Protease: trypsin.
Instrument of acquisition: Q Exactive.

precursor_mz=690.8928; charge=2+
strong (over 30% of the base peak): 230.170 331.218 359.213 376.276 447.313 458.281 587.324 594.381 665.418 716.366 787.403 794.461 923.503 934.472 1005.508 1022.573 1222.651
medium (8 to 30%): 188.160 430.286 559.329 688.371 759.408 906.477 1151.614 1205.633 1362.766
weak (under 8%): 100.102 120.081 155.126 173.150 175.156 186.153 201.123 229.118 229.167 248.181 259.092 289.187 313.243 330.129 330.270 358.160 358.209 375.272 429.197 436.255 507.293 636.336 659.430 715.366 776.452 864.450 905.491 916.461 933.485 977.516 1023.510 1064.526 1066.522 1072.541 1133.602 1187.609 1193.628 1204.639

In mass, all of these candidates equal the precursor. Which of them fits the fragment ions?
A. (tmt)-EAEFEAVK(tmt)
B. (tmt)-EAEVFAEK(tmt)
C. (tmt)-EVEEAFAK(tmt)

Option C, (tmt)-EVEEAFAK(tmt).

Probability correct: 99%
Ions assigned: 120.081 Imm-F, 201.123 VE-CO internal, 229.118 VE internal, 230.170 intact tag, 259.092 EE internal, 330.129 EEA internal, 331.218 a1, 358.160 VEE internal, 359.213 b1, 376.276 y1, 429.197 VEEA internal, 430.286 a2, 447.313 y2, 458.281 b2, 559.329 a3, 587.324 b3, 594.381 y3, 665.418 y4, 688.371 a4, 716.366 b4, 759.408 a5, 776.452 y5-H2O, 787.403 b5, 794.461 y5, 905.491 y6-H2O, 906.477 y6-NH3, 916.461 b6-H2O, 923.503 y6, 934.472 b6, 977.516 a7, 1005.508 b7, 1022.573 y7